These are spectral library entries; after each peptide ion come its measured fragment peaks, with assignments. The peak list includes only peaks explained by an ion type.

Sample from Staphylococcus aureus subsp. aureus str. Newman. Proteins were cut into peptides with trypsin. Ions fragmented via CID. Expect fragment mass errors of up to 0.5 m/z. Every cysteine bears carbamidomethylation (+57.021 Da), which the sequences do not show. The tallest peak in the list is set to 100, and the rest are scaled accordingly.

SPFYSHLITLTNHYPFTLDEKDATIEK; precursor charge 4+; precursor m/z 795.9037
561.36 13 [y5]
676.37 30 [y6]
677.36 9 [y6 iso1]
750.24 100 [b19 3+]
754.18 48 [y13 2+]
804.64 8 [y7]
832.51 9 [b7]
835.67 31 [y14 2+]
867.51 36 [y22 3+]
896.49 62 [y23 3+]
904.21 15 [y15 2+]
950.65 46 [y24 3+]
960.89 13 [y16 2+]
1046.51 17 [b9]
1067.95 11 [y18 2+]
1118.91 13 [y19 2+]
1124.83 40 [b19 2+]
1188.99 7 [b20 2+]
1231.83 10 [y21 2+]
ID confidence: firm